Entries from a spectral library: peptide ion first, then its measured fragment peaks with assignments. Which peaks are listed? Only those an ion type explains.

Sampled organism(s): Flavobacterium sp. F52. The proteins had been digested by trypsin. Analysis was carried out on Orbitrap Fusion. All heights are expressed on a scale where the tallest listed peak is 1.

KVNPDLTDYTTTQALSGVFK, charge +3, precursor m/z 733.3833
375.708 0.18 <b7-H2O 2+> | 450.271 0.44 <y4> | 537.300 0.41 <y5> | 554.286 0.18 <b5> | 565.779 0.18 <b10-NH3 2+> | 574.288 0.33 <b10 2+>
615.802 0.52 <b11-H2O 2+> | 650.387 0.40 <y6> | 666.322 0.19 <b12-H2O 2+> | 666.827 0.28 <b12-NH3 2+> | 667.372 0.20 <b6> | 721.419 1.00 <y7>
849.480 0.61 <y8> | 883.449 0.61 <b8> | 950.531 0.40 <y9> | 1051.570 0.20 <y10>
Estimated confidence: secure, 99%